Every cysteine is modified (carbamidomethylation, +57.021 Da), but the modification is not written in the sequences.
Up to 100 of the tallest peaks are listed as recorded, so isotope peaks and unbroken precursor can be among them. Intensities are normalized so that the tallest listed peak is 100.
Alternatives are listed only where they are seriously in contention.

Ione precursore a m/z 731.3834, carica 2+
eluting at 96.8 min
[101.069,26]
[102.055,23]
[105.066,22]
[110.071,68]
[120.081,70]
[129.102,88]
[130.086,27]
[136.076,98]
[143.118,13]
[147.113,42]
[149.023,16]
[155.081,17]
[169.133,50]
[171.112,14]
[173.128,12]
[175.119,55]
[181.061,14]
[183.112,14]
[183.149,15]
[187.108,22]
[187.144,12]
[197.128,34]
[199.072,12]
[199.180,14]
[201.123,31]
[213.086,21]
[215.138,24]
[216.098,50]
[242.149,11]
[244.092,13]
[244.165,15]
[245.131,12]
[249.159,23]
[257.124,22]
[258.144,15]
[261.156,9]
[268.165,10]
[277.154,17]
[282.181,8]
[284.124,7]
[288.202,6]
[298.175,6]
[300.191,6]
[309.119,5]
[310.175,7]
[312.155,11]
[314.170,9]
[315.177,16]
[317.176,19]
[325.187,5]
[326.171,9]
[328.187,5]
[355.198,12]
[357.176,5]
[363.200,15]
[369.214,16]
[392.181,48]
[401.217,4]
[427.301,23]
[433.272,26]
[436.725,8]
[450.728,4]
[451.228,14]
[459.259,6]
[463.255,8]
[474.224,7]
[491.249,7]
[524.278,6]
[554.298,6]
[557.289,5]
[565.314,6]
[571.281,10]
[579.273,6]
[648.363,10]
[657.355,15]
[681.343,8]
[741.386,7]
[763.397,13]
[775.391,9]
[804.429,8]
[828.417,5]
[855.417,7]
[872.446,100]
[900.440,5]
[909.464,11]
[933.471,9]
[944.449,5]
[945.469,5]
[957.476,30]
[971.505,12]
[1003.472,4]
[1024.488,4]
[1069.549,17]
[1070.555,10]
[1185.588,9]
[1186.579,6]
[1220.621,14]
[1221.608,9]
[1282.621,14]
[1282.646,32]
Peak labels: y1 +R = 175.119, y3 +ST = 363.200, y5 +TD = 579.273, y7 +PV = 775.391, y8 +P = 872.446, y8(2+) = 436.725, y9 +V = 971.505, b2 +YL = 277.154, b3 +D = 392.181, b4 +V = 491.249, y8-NH3 = 855.417, a2 = 249.159, a4 = 463.255, int. PVT = 298.175, int. DVV = 314.170, int. LDV = 328.187, imm. Y = 136.076
Possible sequences:
1. YLDVVPPVTDSTR | 0.99
Modified residues: none; Formula: C65H104N16O22; Mass error: +0.8 ppm; Explained intensity: 24%; From protein: LEM domain-containing protein (G4LWE7); Protein's organism: Schistosoma mansoni; Neutral mass: 1460.752 Da; Residues whose order the peaks leave open: Y1-L2, P7-V8, T9-D10, S11-T12

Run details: Biological source: Schistosoma mansoni. The sample: material: male posterior third (back end); time: adult, 45 days after mouse infection; sex: male. Enzymatic digestion was performed using trypsin.